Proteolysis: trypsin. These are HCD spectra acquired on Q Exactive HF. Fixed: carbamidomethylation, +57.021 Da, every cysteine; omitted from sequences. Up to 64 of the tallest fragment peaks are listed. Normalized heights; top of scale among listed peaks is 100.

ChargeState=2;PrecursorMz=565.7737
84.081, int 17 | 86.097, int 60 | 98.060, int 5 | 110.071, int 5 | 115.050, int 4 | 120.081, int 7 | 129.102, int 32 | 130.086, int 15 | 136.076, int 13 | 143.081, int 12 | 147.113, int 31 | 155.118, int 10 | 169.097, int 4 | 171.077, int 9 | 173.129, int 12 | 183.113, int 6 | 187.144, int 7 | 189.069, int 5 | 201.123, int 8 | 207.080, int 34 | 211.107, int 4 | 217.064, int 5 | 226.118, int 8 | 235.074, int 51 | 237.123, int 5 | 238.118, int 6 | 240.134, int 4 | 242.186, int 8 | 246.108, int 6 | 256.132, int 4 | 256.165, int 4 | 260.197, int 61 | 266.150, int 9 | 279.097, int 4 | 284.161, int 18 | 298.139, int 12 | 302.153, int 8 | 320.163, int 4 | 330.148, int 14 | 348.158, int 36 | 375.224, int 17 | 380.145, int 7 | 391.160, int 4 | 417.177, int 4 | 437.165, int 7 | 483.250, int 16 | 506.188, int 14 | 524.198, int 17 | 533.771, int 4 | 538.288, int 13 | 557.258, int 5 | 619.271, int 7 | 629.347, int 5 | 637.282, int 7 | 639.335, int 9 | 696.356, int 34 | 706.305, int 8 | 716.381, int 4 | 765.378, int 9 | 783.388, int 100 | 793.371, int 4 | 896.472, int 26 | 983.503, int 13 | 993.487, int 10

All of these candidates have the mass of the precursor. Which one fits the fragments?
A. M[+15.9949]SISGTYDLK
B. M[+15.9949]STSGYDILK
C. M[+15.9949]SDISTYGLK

A, i.e. M[+15.9949]SISGTYDLK.

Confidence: 0.99
Ion assignments:
ion	m/z
Imm-K-NH3	84.081
Imm-L/I	86.097
y1-H2O	129.102
y1-NH3	130.086
Imm-Y	136.076
y1	147.113
b2-CH4SO	171.077
internal SI-CO	173.129
internal SI-H2O	183.113
internal SI	201.123
a2	207.080
b2-H2O	217.064
b2	235.074
y2-H2O	242.186
internal SGT	246.108
y2	260.197
internal YD	279.097
b3-CH4SO	284.161
a3	320.163
b3-H2O	330.148
b3	348.158
y3	375.224
internal TYD	380.145
b4-H2O	417.177
internal GTYD	437.165
y9-H2O^2+	483.250
parent-CH4SO^2+	533.771
y4	538.288
parent-NH3^2+	557.258
y5	639.335
y6	696.356
y7-H2O	765.378
y7	783.388
y8	896.472
y9	983.503